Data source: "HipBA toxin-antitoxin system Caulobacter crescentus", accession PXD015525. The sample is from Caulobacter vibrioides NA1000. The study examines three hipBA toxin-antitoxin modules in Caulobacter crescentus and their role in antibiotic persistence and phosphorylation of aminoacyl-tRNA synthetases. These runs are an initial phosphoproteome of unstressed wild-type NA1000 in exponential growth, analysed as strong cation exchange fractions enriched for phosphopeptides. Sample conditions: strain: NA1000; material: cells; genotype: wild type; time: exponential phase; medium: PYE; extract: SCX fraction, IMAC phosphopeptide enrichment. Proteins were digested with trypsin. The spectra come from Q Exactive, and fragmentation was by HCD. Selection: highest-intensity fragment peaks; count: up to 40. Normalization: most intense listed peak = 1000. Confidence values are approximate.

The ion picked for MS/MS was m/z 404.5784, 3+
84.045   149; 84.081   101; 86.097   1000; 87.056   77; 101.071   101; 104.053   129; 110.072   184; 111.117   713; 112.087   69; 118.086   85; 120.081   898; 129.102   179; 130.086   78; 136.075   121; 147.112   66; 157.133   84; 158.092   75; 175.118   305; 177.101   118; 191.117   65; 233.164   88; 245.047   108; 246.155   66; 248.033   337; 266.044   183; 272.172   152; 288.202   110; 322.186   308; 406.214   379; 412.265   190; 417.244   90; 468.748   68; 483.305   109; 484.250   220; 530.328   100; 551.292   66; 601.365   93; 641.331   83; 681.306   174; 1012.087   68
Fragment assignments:
m/z 86.097: immonium L/I
m/z 175.118: y_1
m/z 412.265: b_4
m/z 84.045: immonium E-H2O
m/z 288.202: y_2
m/z 483.305: b_5
m/z 101.071: immonium Q
m/z 530.328: y_4
m/z 601.365: y_5
m/z 417.244: y_3
m/z 158.092: y_1-NH3
m/z 112.087: immonium R-NH3
Shortlist:
1. RALAAQALELR, 99%
Modified residues: none | Calculated monoisotopic mass: 1210.7146 Da | Precursor error: -1.0 ppm | Explained intensity: 32% | Cleavages seen: 7 of 10 | Source protein: Two-component receiver protein CleD (cleD, A0A0H3CCM2) | Protein positions: 204-214 | Neutral mass: 1210.713 Da | Order not shown by the fragments: R1-A4